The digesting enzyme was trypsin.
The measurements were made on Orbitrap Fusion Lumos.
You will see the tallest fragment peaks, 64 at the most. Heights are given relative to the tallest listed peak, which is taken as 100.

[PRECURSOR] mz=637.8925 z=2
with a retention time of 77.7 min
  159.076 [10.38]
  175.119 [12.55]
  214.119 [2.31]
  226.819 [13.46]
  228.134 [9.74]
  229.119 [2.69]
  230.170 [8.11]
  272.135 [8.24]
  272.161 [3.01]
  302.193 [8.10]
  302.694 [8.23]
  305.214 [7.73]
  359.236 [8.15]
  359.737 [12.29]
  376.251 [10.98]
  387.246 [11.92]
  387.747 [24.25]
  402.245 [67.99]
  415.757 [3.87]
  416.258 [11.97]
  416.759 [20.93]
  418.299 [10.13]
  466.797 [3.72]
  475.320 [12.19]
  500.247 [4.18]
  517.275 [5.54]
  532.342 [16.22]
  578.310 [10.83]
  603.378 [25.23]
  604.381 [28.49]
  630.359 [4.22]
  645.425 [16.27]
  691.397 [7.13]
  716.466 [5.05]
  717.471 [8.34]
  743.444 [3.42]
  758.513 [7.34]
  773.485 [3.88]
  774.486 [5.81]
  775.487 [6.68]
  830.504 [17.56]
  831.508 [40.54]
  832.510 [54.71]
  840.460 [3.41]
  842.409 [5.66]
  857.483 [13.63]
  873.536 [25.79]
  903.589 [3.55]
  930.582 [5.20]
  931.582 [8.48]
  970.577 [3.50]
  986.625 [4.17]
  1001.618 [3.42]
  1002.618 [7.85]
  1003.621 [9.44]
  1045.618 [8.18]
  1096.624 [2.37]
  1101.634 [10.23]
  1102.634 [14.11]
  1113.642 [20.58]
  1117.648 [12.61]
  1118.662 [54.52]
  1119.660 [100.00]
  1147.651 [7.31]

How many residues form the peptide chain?
The peptide has 8 residues.

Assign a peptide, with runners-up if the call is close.
(tmtpro)-INLLDLNR, 99%

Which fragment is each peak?
175.119 y1
402.245 y3
517.275 y4
630.359 y5
743.444 y6
857.483 y7
418.299 b1
532.342 b2
645.425 b3
758.513 b4
873.536 b5
986.625 b6
272.135 y2-17
500.247 y4-17
840.460 y7-17
305.214 tag ion

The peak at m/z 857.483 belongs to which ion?
The peak at m/z 857.483 belongs to y7, i.e. the last 7 residues (NLLDLNR), charge 1+.

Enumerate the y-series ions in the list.
y1, y3, y4, y5, y6 and y7.

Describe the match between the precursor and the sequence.
Theoretical m/z 637.8912; mass error +2.0 ppm.

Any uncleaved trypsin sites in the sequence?
There are none.